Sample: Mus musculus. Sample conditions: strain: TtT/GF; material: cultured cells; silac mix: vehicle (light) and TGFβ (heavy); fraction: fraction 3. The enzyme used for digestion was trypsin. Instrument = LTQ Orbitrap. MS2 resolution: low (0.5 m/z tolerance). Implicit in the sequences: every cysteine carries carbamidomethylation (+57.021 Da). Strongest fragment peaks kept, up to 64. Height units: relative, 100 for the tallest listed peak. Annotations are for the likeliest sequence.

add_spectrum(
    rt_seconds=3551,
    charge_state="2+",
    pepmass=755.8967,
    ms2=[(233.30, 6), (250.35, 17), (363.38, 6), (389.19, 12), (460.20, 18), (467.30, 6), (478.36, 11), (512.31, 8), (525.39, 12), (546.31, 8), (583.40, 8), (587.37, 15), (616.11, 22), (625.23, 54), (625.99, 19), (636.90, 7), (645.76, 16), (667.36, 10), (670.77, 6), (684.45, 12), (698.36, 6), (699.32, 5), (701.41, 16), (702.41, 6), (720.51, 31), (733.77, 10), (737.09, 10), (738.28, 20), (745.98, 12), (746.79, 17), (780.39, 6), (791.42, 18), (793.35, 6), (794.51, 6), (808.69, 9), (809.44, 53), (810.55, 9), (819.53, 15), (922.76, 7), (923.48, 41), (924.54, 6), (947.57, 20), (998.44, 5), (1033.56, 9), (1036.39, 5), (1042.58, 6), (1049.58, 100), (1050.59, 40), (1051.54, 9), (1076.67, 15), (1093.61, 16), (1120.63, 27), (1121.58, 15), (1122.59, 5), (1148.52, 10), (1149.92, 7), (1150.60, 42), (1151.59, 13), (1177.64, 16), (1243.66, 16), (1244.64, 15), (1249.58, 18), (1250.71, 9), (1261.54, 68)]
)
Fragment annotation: 233.30 (y2-NH3) | 250.35 (y2) | 363.38 (y3) | 478.36 (y4) | 546.31 (b5-H2O) | 636.90 (y11-H2O^2+) | 720.51 (y6) | 746.79 (precursor-H2O^2+) | 791.42 (b7) | 819.53 (y7) | 947.57 (y8) | 1033.56 (b9) | 1076.67 (y9) | 1148.52 (b10) | 1177.64 (y10) | 1243.66 (b11-H2O) | 1261.54 (b11)
Suggested sequence: GYLTEQVNQDLPK(+6)
Certainty: almost certain, 99%
Modified residues: a heavy SILAC label on K13; Molecular formula: C60[13C]6H105N17O23; Precursor error: +1.2 ppm; Intensity explained: 27%; Bond coverage: 8 of 12; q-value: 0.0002; Protein match: Phosphoenolpyruvate carboxykinase [GTP], mitochondrial (Pck2, Q8BH04); Neutral mass: 1509.779 Da; Order not fixed by the main ion series: G1-L3, N8-Q9, P12-K13